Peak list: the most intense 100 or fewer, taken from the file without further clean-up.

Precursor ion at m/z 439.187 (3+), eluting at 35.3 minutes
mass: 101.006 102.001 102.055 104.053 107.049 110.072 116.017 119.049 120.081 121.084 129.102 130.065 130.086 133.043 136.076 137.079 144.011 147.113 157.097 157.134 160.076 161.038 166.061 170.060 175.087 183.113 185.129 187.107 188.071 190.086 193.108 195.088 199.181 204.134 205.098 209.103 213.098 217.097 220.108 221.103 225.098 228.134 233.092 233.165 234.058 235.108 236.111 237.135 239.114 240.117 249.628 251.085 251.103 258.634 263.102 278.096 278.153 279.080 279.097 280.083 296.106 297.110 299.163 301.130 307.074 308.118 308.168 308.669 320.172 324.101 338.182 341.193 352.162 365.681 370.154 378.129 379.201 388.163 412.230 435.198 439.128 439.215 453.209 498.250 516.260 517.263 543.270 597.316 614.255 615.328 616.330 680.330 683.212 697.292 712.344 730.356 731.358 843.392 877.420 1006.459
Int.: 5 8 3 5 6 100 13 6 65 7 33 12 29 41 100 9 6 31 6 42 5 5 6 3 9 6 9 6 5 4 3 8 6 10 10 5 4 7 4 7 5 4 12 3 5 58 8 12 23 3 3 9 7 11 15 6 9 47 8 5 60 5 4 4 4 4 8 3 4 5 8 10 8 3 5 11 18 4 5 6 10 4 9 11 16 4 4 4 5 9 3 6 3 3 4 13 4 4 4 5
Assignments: y1 = 147.113 | y2 = 278.153 | y3 = 379.201 | y4 = 516.260 | y4²⁺ = 258.634 | y5 = 615.328 | y5²⁺ = 308.168 | y6 = 730.356 | y6²⁺ = 365.681 | y7 = 877.420 | b2 = 324.101 | y1-H2O = 129.102 | y1-NH3 = 130.086 | y4-H2O = 498.250 | y4-H2O²⁺ = 249.628 | y5-H2O = 597.316 | y5-H2O²⁺ = 299.163 | y6-H2O = 712.344 | b5-H2O = 683.212 | a1 = 133.043 | a2 = 296.106 | int(HT-H2O) = 221.103 | int(DF-CO) = 235.108 | int(VH) = 237.135 | int(HT) = 239.114 | int(YD-CO) = 251.103 | int(DF) = 263.102 | int(YD) = 279.097 | int(VHT-H2O) = 320.172 | int(VHT) = 338.182 | int(DVH) = 352.162 | int(HTM) = 370.154 | int(DFD) = 378.129 | int(DVHT) = 453.209 | imm. M = 104.053 | imm. H = 110.072 | imm. F = 120.081 | imm. Y = 136.076 | imm. F 13C = 121.084 | imm. Y 13C = 137.079 | int(DF-CO) 13C = 236.111 | int(HT) 13C = 240.117 | a2 13C = 297.110 | y5²⁺ 13C = 308.669 | y4 13C = 517.263 | y5 13C = 616.330 | y6 13C = 731.358
What it could be:
1. C(+57.02)YDFDVHTMK, secure
Explained intensity: 67%
Backbone bonds with an ion: 8 of 9
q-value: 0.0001
Protein match: Cell division cycle protein 16 homolog (Cdc16, Q8R349)
Position in protein: 544-553
Further peaks fit a co-eluting peptide: ALLNNSHYYHMAHGK [z=4] - b2 = 185.129 | y2 = 204.134 | y3 = 341.193 | y4 = 412.230 | y5 = 543.270 | y6 = 680.330 | y7 = 843.392 | y8 = 1006.459

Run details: Origin (species): Mus musculus. Sample conditions: fraction: SAX fraction pH 3. Protease: trypsin. Precursor fragmentation: HCD.